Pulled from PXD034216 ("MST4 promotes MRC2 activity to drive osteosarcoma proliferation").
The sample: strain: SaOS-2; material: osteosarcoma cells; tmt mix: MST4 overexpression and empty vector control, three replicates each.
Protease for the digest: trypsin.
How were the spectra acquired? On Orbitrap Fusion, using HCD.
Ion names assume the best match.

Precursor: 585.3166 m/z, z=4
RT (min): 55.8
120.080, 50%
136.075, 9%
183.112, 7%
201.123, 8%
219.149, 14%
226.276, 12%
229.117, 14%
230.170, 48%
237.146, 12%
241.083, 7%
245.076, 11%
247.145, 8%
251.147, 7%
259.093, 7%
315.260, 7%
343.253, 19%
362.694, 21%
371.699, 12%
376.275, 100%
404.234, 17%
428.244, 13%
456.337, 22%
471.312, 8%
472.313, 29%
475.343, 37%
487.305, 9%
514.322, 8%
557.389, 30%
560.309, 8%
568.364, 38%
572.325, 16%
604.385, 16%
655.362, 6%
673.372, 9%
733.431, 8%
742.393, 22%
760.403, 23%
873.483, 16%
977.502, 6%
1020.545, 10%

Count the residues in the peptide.
Length: 17 residues.

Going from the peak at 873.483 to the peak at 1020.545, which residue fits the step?
The two peaks differ by 147.062; this matches phenylalanine (F), residue mass 147.068.

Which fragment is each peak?
120.080 immonium F; 183.112 internal SL-18; 201.123 internal SL; 219.149 internal FV-28; 229.117 internal VE; 230.170 tag ion; 241.083 internal EE-18; 245.076 internal DE; 247.145 internal FV; 259.093 internal EE; 376.275 y1; 404.234 b2; 475.343 y2; 572.325 b4; 604.385 y3; 655.362 b5-18; 673.372 b5; 733.431 y4; 742.393 b6-18; 760.403 b6; 873.483 b7; 977.502 y6; 1020.545 b8

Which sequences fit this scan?
  (tmt)-SSPATSLFVELDEEEVK(tmt) (99%)

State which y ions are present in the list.
y1, y2, y3, y4 and y6.

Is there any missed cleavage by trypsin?
No missed sites.

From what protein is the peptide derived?
Bcl-2-like protein 13 (BCL2L13, Q9BXK5), residues 370 to 386.